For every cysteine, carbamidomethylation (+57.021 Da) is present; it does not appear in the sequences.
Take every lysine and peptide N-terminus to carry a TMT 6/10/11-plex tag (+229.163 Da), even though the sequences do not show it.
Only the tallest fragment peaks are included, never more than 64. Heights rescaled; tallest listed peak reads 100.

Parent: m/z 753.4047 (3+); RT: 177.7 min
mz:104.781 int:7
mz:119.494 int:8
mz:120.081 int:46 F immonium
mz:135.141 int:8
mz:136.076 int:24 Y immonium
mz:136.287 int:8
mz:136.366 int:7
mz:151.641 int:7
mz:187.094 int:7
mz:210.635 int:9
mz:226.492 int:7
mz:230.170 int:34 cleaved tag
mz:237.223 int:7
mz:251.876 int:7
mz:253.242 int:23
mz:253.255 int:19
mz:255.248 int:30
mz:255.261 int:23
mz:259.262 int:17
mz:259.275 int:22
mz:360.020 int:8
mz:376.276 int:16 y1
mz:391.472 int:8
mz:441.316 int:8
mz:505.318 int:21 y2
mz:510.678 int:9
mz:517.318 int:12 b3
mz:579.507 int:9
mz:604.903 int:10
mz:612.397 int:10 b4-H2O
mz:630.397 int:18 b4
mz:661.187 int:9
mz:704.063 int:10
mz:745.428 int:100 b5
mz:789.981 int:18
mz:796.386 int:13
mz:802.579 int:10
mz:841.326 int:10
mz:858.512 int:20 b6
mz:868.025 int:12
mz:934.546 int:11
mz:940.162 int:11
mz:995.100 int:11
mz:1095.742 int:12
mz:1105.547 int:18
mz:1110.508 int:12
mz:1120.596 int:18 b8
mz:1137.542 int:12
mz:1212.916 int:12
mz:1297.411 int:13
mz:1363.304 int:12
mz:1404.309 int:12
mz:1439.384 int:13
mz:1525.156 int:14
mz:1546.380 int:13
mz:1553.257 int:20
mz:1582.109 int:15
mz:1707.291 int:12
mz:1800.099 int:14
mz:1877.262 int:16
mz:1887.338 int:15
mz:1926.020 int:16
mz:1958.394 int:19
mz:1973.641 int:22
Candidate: SLSLDLFDQYDNLEK
Certainty: 99%
Modifications: only the fixed ones
Formula: C96[13C]8H162N20[15N]2O33
Calculated monoisotopic mass: 2257.1884 Da
Error: +1.7 ppm
Explained intensity: 32%
Cleavages seen: 7 of 14
Protein: Alanine--glyoxylate aminotransferase (MGAL_10B063802, A0A8B6CXJ2)
Species: Mytilus galloprovincialis

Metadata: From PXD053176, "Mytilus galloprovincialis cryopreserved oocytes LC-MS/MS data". Species of origin: Mytilus galloprovincialis. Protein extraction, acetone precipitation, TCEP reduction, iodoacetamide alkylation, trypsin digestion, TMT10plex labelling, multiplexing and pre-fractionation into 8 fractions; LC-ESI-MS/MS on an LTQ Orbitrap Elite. Recorded for this sample: material: oocytes; multiplexed conditions: seawater control, DMSO 1.5 M, ethylene glycol 1.5 M, each cryoprotectant with flash freezing or monitored slow freezing; fraction: 4. Protease: trypsin. Instrument of acquisition: LTQ Orbitrap Elite.